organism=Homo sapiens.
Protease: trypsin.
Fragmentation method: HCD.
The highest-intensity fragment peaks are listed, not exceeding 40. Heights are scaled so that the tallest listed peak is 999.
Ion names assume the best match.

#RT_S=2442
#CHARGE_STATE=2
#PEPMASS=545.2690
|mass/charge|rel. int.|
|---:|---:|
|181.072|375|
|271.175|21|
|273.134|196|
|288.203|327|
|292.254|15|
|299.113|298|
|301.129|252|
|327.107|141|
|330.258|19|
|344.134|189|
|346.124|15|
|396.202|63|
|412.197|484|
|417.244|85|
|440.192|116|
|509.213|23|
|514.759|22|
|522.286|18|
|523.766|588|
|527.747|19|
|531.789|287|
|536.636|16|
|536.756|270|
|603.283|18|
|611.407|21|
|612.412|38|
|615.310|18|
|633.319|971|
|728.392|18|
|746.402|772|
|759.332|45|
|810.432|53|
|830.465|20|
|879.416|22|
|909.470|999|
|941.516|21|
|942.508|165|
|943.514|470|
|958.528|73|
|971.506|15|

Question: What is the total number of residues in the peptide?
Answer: Length: 8 residues.

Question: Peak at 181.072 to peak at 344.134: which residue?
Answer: The match is tyrosine (Y): gap 163.062, residue mass 163.063.

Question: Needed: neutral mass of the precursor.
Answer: 1088.523 Da, from (m/z − 1.00728) × 2.

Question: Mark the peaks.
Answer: 181.072 -> b1, 271.175 -> y2-NH3, 288.203 -> y2, 344.134 -> b2, 346.124 -> internal SEE, 417.244 -> y3, 536.756 -> precursor-NH3++, 615.310 -> y5-H2O, 633.319 -> y5, 728.392 -> y6-H2O, 746.402 -> y6, 909.470 -> y7

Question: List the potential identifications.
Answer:
1. (+43.01)-HYLSEELR: confident, 99%

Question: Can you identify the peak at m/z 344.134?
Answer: The identity of the m/z 344.134 peak is b2: the first 2 residues (HY), charge 1+.

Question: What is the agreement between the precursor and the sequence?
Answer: The calculated m/z is 545.2698, so the error is -1.5 ppm.

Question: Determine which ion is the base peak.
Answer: m/z 909.470: y7, the last 7 residues (YLSEELR), charge 1+.